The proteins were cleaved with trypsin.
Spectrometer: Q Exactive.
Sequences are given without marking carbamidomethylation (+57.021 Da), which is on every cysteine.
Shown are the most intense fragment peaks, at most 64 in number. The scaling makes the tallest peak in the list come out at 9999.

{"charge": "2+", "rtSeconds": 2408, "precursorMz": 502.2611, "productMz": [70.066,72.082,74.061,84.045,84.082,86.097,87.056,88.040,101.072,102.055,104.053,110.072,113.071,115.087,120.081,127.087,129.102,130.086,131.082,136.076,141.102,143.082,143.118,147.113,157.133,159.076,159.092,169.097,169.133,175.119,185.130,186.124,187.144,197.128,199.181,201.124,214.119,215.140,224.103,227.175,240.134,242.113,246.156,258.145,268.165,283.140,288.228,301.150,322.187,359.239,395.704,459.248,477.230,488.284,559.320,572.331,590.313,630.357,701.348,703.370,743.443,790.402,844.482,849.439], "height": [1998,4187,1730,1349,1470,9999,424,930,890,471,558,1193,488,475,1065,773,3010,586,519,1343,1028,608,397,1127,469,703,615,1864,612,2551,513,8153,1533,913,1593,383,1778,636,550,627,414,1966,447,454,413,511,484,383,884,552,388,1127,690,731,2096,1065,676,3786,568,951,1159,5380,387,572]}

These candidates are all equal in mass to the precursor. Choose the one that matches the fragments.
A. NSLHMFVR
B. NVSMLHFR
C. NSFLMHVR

B, which is NVSMLHFR.

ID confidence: 99%
Assignments: 86.097 Imm-L/I, 186.124 a2, 790.402 y6, 72.082 Imm-V, 175.119 y1, 214.119 b2, 110.072 Imm-H, 459.248 y3, 120.081 Imm-F, 572.331 y4, 703.370 y5, 322.187 y2, 104.053 Imm-M, 283.140 b3-H2O, 87.056 a1, 395.704 y6++, 301.150 b3
Apparently also in the isolation window: ASTLAAELAR/2 at m/z 501.78, with 159.076 b2, 246.156 y2, 359.239 y3, 488.284 y4, 559.320 y5, 630.357 y6, 743.443 y7